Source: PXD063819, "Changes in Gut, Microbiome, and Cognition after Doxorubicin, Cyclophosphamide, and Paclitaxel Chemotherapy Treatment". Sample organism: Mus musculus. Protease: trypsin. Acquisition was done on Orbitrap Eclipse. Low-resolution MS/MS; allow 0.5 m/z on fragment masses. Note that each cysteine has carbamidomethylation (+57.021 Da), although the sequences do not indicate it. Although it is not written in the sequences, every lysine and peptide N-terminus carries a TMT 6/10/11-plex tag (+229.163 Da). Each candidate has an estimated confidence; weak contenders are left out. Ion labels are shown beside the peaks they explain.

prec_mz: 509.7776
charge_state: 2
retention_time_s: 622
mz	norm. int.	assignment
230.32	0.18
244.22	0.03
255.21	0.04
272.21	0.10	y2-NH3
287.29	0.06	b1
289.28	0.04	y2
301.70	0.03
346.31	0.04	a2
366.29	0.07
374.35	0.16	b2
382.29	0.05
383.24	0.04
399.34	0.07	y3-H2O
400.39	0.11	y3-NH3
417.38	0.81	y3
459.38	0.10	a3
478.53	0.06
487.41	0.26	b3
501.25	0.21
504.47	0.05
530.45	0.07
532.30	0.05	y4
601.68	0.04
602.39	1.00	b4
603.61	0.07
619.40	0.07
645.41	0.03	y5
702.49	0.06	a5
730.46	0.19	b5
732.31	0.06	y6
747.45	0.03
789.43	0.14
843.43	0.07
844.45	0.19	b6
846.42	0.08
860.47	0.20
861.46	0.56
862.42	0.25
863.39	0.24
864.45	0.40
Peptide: GSLDQNR
Posterior probability: 99%
Residues the ladder does not order: none